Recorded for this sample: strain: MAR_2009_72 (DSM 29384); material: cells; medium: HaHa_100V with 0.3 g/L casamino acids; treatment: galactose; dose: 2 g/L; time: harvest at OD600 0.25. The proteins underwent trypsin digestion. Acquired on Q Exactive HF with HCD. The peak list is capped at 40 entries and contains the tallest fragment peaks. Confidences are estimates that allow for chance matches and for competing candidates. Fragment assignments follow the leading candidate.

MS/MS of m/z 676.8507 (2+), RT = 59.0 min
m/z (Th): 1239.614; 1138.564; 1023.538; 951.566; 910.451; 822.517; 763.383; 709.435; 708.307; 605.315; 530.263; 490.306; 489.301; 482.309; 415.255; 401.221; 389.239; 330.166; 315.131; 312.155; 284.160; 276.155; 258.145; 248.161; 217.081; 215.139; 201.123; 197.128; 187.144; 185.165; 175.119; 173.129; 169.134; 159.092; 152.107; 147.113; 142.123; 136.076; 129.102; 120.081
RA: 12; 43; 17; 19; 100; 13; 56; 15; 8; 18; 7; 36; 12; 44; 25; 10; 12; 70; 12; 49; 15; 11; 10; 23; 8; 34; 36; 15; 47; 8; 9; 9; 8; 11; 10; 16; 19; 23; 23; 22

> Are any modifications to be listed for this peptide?
No reportable modification.

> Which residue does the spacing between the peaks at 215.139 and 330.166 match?
Here the gap is 115.027, a match for aspartate (D) with its residue mass of 115.027.

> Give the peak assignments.
y1 +K = 147.113 | y2 +E = 276.155 | y3 +L = 389.239 | y5 +SE = 605.315 | y7 +SA = 763.383 | y8 +F = 910.451 | y9 +I = 1023.538 | y10 +D = 1138.564 | y11 +T = 1239.614 | b2 +LT = 215.139 | b3 +D = 330.166 | y1-H2O = 129.102 | y2-H2O = 258.145 | b2-H2O = 197.128 | b3-H2O = 312.155 | a2 = 187.144 | int TD = 217.081 | imm. F = 120.081

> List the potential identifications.
LTDIFSASELEK
Assignment confidence: 99%